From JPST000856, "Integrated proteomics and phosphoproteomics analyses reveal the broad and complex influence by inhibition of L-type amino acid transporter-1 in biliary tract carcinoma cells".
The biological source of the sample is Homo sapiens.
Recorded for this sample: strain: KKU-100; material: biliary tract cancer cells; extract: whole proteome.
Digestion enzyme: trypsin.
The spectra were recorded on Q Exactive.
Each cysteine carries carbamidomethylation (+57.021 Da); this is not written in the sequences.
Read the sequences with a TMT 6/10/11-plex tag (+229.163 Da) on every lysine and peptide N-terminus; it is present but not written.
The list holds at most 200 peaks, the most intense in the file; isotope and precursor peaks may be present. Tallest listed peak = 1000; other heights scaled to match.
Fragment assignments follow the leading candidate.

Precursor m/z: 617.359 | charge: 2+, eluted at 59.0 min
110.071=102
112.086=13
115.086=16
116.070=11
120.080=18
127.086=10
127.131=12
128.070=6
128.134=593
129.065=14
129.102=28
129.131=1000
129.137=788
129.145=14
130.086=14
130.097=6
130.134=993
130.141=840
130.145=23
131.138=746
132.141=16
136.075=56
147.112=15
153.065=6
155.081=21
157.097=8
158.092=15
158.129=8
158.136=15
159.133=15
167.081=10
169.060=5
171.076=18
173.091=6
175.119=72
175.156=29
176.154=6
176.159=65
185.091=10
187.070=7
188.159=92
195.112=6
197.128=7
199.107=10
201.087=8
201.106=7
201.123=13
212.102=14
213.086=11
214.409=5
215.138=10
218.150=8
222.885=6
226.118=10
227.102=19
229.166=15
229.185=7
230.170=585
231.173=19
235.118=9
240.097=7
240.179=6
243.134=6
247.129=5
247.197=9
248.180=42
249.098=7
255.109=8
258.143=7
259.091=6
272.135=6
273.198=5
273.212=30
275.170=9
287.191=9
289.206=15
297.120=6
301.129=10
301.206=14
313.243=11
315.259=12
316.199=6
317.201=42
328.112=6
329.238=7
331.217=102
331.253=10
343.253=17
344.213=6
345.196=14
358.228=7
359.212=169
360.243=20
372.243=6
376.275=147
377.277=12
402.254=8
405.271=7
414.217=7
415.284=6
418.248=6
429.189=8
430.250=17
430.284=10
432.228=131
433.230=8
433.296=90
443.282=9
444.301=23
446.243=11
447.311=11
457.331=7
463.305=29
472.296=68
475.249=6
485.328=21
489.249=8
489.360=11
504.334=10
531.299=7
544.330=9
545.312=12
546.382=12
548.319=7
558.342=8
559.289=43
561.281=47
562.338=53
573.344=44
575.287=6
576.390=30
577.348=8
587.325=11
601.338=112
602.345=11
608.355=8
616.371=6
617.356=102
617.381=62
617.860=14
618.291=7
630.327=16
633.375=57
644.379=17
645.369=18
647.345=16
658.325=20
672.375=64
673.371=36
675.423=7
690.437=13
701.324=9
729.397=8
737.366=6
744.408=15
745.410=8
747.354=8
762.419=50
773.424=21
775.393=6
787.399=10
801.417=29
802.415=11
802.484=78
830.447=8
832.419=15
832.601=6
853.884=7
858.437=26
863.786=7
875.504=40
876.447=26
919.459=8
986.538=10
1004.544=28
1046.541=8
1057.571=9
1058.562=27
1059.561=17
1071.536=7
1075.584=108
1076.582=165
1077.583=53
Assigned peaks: [(376.275, "y_1"), (433.296, "y_2"), (562.338, "y_3"), (633.375, "y_4"), (762.419, "y_5"), (875.504, "y_6"), (359.212, "b_1"), (472.296, "b_2"), (601.338, "b_3"), (672.375, "b_4"), (801.417, "b_5"), (858.437, "b_6"), (415.284, "y_2-18"), (544.330, "y_3-18"), (545.312, "y_3-17"), (744.408, "y_5-18"), (331.217, "a_1"), (444.301, "a_2"), (573.344, "a_3"), (644.379, "a_4"), (773.424, "a_5"), (830.447, "a_6"), (608.355, "p-18(2+)"), (617.356, "p(2+)"), (230.170, "tag ion"), (127.131, "tag reporter"), (128.134, "tag reporter"), (129.131, "tag reporter"), (129.137, "tag reporter"), (129.145, "tag reporter"), (130.134, "tag reporter"), (130.141, "tag reporter"), (130.145, "tag reporter"), (131.138, "tag reporter"), (132.141, "tag reporter 13C"), (231.173, "tag ion 13C"), (377.277, "y_1 13C"), (602.345, "b_3 13C"), (617.860, "p(2+) 13C"), (745.410, "y_5-18 13C"), (802.415, "b_5 13C")]
First choice: ELEAEGK
Confidence in the match: 99%
Modifications: only the fixed ones; Formula: C48[13C]8H94N10[15N]2O18; Monoisotopic mass: 1232.7018 Da; Explained intensity: 73%; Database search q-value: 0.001; Source protein: Macoilin (MACO1, Q8N5G2); Residues: 512-518; Taxon: Homo sapiens; Neutral mass: 1232.703 Da; Residues whose order the peaks leave open: none